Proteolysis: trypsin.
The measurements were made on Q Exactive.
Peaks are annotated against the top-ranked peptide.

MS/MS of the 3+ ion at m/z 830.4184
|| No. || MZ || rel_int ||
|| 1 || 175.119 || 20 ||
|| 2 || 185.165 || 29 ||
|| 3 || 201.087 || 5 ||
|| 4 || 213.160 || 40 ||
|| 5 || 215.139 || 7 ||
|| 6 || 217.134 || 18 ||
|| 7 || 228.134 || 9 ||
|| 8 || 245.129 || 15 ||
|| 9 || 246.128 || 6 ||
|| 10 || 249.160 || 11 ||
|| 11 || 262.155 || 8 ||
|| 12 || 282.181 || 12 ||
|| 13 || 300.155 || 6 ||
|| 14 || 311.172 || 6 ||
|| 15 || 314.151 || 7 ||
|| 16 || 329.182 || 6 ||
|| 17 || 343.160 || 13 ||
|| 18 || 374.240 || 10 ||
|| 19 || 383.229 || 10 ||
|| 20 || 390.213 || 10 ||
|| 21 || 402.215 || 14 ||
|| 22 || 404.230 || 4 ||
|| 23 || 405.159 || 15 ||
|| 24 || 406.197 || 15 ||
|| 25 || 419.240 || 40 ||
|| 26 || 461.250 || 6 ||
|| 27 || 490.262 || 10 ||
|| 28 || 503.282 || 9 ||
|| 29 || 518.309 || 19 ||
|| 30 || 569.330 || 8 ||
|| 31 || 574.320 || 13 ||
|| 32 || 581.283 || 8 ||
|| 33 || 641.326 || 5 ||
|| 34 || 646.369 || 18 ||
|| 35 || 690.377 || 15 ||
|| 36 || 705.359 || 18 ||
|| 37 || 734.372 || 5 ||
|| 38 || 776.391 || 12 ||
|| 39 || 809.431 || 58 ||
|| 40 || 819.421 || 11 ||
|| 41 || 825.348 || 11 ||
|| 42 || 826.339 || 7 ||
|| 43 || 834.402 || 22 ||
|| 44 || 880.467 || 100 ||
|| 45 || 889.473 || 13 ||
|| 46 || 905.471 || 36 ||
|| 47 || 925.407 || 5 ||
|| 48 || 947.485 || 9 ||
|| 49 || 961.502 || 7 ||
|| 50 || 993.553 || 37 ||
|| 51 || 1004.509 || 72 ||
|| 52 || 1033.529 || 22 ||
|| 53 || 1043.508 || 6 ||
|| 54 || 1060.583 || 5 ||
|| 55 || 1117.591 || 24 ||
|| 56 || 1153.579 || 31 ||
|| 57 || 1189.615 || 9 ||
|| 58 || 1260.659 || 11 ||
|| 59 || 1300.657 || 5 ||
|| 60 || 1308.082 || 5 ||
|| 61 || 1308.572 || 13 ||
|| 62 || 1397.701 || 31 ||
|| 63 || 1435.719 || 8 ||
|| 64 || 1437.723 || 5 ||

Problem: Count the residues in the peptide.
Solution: Its length is 21 residues.

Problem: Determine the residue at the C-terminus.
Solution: R = arginine.

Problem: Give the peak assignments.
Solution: 175.119 [y1]; 419.240 [y3]; 518.309 [y4]; 646.369 [y5]; 809.431 [y6]; 880.467 [y7]; 993.553 [y8]; 1153.579 [y9]; 1300.657 [y10]; 1397.701 [y11]; 406.197 [b3]; 734.372 [b6]; 961.502 [b9]; 402.215 [y3-NH3]; 1033.529 [y18-H2O^2]; 249.160 [a2]; 217.134 [internal PF-CO]; 228.134 [internal QV]; 245.129 [internal PF]; 311.172 [internal LSQ-H2O]; 329.182 [internal LSQ]; 405.159 [internal PFC[+57.0215]]

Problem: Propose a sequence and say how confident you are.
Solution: IYELSQVAGMPFC[+57.0215]IAYQVPFR (high)

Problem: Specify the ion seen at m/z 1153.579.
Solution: You are looking at y9 at m/z 1153.579, which corresponds to the last 9 residues (CIAYQVPFR), charge 1+.

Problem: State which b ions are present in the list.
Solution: b3, b6 and b9.

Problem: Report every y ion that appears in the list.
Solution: y1, y3, y4, y5, y6, y7, y8, y9, y10 and y11.